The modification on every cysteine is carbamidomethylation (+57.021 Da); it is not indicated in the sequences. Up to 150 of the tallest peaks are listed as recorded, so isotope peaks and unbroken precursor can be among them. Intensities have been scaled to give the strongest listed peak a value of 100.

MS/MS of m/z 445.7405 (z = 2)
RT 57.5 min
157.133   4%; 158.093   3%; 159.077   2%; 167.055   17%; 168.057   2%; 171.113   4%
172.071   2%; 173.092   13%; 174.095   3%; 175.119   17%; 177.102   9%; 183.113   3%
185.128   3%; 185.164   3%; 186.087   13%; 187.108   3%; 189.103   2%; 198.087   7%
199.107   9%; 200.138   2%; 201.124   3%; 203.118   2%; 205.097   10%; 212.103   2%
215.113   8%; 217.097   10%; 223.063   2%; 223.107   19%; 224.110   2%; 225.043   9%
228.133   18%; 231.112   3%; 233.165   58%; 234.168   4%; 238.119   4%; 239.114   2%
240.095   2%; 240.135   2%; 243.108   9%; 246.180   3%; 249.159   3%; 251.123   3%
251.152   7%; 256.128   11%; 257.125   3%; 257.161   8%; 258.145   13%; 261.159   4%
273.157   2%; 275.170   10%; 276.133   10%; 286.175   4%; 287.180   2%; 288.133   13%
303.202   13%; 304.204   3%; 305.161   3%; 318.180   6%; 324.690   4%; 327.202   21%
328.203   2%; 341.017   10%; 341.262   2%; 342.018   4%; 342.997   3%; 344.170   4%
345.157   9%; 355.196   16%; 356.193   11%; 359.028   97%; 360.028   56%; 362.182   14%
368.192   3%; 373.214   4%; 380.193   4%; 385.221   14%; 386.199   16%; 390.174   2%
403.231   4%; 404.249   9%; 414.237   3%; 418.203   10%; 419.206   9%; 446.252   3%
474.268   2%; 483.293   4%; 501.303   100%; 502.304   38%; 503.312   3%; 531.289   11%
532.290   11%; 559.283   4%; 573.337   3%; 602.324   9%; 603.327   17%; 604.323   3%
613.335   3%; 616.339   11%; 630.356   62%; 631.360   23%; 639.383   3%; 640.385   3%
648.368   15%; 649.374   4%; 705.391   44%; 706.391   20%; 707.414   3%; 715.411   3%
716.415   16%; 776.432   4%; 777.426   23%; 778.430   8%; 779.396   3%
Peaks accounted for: y(2) 246.180; y(3) 303.202; y(4) 404.249; y(5) 501.303; y(5)++ 251.152; y(6) 648.368; y(6)++ 324.690; y(7) 705.391; y(8) 776.432; b(3) 186.087; b(4) 243.108; b(5) 390.174; y(3)-NH3 286.175; y(5)-H2O 483.293; y(6)-H2O 630.356; a(3) 158.093; a(4) 215.113; a(5) 362.182; int. PTG-H2O 238.119; int. TGV-H2O 240.135; int. PTG 256.128; int. TGV 258.145; int. AGF 276.133; int. PTGV 355.196; y(3) 13C 304.204; y(5) 13C 502.304; y(5) 13C2 503.312; y(6)-H2O 13C 631.360; y(6) 13C 649.374; y(7) 13C 706.391
ID: GGAGFPTGVK
Est. probability: 99%
Also possible: none
Mods: none
Explained intensity: 39%
Cleavages seen: 7 of 9
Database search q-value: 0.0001
Protein's organism: Pseudomonas aeruginosa
Order not fixed by the main ion series: V9-K10
Probably mixed in: LFGAVQQK [z=2] - b(2) 261.159; y(2) 275.170; b(3) 318.180; y(3) 403.231; y(5) 573.337; b(6) 616.339; y(7) 777.426

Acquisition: Sample species: Pseudomonas aeruginosa PAO1. Sample conditions: material: cells; medium: M9 minimal medium; time: 16 h (mid-log phase). The digest was prepared with trypsin. Measurements were performed with Q Exactive as the instrument.